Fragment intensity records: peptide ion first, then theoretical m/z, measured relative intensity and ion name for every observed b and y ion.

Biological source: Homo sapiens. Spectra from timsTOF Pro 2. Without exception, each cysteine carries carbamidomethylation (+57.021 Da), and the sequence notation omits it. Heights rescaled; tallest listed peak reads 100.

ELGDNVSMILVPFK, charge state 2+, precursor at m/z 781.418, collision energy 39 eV
391.2340=74 y3
415.1823=64 b4
490.3024=40 y4
628.2937=100 b6
716.4705=53 y6
846.3662=89 b8
847.5110=12 y7
934.5430=72 y8
1171.6028=98 b11
1262.6813=55 y11
1319.7028=51 y12

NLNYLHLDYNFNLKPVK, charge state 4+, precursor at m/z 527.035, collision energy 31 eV
246.1812=42 y2
292.7101=60 y5^2
343.2340=100 y3
423.2658=68 y7^2
471.3289=25 y4
480.2873=51 y8^2
505.2405=28 b4
561.8190=59 y9^2
584.4130=56 y5
619.3324=49 y10^2
675.8745=21 y11^2
698.4559=61 y6
704.3383=31 b11^2
744.4039=57 y12^2
845.5244=70 y7
868.4676=33 b7
939.4991=47 y15^2
959.5673=21 y8
1122.6306=23 y9
1146.5579=22 b9
1350.7416=10 y11
1487.8005=26 y12

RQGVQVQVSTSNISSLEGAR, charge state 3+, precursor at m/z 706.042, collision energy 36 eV
285.1613=12 b5^2
285.1670=9 b2
303.1775=9 y3
334.6956=19 b6^2
342.1884=10 b3
398.7249=12 b7^2
432.2201=18 y4
441.2568=23 b4
448.2591=17 b8^2
473.7513=2 y9^2
491.7751=10 b9^2
542.2989=10 b10^2
545.3042=15 y5
567.7911=16 y11^2
569.3154=56 b5
585.8149=14 b11^2
611.3071=7 y12^2
632.3362=22 y6
642.8364=11 b12^2
660.8413=9 y13^2
668.3839=43 b6
699.3784=11 b13^2
719.3682=100 y7
742.8944=10 b14^2
796.4424=48 b7
832.4523=20 y8
838.4341=7 y16^2
842.9525=13 b16^2
895.5108=14 b8
907.4738=9 b17^2
935.9845=8 b18^2
946.4952=17 y9
982.5428=6 b9
1033.5272=20 y10
1083.5906=13 b10
1134.5750=14 y11
1170.6226=6 b11
1221.6069=21 y12
1284.6655=7 b12
1320.6754=9 y13
1448.7340=8 y14

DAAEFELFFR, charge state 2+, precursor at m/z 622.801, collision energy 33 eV
258.1085=20 b3
322.1874=23 y2
387.1510=14 b4
469.2558=38 y3
534.2195=15 b5
582.3398=30 y4
663.2620=8 b6
711.3824=60 y5
776.3461=9 b7
858.4509=100 y6
923.4146=11 b8
987.4935=74 y7
1058.5305=31 y8
1129.5676=3 y9

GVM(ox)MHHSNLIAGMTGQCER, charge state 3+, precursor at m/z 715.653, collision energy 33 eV
512.2286=90 b9^2
568.7706=71 b10^2
604.2892=81 b11^2
649.2722=79 y5
750.3199=100 y6
938.3818=27 y8
1009.4190=80 y9

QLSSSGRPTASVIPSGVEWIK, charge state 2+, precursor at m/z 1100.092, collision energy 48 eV
575.3188=44 y4
716.3686=100 b7
915.4935=99 y8
985.5062=95 b10
1028.5775=12 y9
1171.6066=83 b12
1284.6907=100 b13
1285.7151=76 y12

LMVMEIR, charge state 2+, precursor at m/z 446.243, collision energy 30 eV
245.1318=12 b2
288.2030=20 y2
344.2002=8 b3
417.2456=11 y3
548.2861=53 y4
647.3545=100 y5
778.3950=81 y6

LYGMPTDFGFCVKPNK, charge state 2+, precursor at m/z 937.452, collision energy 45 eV
261.1557=32 y2
277.1547=58 b2
334.1761=100 b3
358.2085=57 y3
465.2166=41 b4
486.3035=39 y4
562.2694=30 b5
585.3719=36 y5
663.3171=40 b6
745.4025=93 y6
778.3440=54 b7
892.4709=31 y7
925.4124=23 b8
949.4924=65 y8
1096.5608=34 y9
1129.5023=24 b10
1211.5878=48 y10
1289.5330=11 b11
1312.6354=22 y11
1388.6013=25 b12
1409.6882=29 y12
1516.6963=15 b13
1597.7501=20 y14

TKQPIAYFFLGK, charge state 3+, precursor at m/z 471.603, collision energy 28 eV
204.1343=48 y2
306.1812=100 y5^2
358.2085=64 b3
455.2613=8 b4
464.2867=87 y4
475.2607=44 b8^2
568.3453=83 b5
611.3552=52 y5
639.3824=7 b6
656.3766=27 y11^2
774.4185=24 y6
802.4457=65 b7
845.4556=61 y7
949.5142=40 b8
958.5397=35 y8
1055.5924=53 y9

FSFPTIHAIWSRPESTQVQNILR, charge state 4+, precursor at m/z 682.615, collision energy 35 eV
382.1761=18 b3
451.2320=27 b8^2
515.3300=48 y4
580.2766=56 b5
600.8137=37 b10^2
643.3886=100 y5
693.3607=26 b6
720.8995=41 y12^2
742.4570=23 y6
764.4155=27 y13^2
835.4279=40 b14^2
857.4552=54 y14^2
870.5156=35 y7
901.4567=34 b8
913.9972=54 y15^2
929.4678=24 b16^2
949.5157=39 y16^2
971.5632=9 y8
993.4971=41 b17^2
1014.5407=19 b9
1018.0452=85 y17^2
1043.0312=33 b18^2
1058.5953=13 y9
1074.5873=36 y18^2
1125.1111=41 y19^2
1173.6375=46 y20^2
1200.6200=54 b10
1284.6907=40 y11